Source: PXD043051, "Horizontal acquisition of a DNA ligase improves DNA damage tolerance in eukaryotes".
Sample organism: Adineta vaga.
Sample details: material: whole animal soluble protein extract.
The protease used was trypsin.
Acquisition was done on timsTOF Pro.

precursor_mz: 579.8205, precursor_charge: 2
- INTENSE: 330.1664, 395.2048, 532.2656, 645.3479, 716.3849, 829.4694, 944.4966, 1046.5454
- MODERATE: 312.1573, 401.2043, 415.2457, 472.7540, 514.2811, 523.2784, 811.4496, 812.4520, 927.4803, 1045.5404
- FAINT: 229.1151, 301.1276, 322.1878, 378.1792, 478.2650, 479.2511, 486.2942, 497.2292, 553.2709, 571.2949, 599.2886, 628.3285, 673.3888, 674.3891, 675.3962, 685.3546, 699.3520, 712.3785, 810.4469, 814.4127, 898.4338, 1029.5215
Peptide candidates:
* ITDLALHYGR 99%
PTMs: none
Formula: C52H83N15O15
Error: +6.2 ppm
Explained intensity: 88%
Bond coverage: 8 of 9
Protein: ATPase AAA-type core domain-containing protein (EDS130_LOCUS594, A0A814QYB9)
Peak assignments: y3 (395.2048), y4 (532.2656), y5 (645.3479), y6 (716.3849), y7 (829.4694), y7^2+ (415.2457), y8 (944.4966), y8^2+ (472.7540), y9 (1045.5404), y9^2+ (523.2784), b3 (330.1664), b5 (514.2811), b8 (927.4803), y3-NH3 (378.1792), y5-NH3 (628.3285), y6-NH3 (699.3520), y7-NH3 (812.4520), b3-H2O (312.1573), a5 (486.2942), prec-NH3^2+ (571.2949), HY internal (301.1276), ALH internal (322.1878), TDLA internal (401.2043), y9 iso1 (1046.5454)